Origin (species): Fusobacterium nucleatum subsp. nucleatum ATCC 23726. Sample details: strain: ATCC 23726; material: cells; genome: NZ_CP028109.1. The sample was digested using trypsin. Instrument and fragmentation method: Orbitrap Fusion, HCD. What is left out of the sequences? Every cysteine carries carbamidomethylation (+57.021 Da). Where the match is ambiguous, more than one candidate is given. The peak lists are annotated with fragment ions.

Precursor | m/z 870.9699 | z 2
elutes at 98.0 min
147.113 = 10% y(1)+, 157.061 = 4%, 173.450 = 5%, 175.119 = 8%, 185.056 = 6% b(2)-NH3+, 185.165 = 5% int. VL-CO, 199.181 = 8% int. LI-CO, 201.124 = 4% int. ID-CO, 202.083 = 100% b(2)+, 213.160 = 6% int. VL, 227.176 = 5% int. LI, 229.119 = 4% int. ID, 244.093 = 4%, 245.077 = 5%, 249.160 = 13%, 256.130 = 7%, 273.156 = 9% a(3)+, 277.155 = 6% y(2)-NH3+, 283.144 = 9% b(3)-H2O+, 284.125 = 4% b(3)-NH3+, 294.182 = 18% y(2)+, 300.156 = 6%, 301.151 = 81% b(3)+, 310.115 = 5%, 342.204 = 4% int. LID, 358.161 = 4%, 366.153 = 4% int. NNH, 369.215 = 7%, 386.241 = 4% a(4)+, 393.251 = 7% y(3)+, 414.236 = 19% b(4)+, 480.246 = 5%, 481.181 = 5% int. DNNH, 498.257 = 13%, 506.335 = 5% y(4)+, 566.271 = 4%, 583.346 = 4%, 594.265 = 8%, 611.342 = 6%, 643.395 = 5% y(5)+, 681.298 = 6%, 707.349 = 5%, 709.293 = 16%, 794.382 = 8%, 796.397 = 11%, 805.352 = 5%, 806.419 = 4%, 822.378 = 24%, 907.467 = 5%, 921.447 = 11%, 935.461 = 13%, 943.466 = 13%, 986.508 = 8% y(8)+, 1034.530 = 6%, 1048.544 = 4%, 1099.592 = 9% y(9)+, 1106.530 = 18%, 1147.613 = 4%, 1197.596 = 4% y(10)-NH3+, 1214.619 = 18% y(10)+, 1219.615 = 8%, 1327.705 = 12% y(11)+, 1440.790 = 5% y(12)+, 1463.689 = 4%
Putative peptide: SNVLIDLDNNHIVFK
Probability: 0.99
Calculated mass: 1739.9206 Da
Taxon: Fusobacterium nucleatum
Observed mass: 1739.925 Da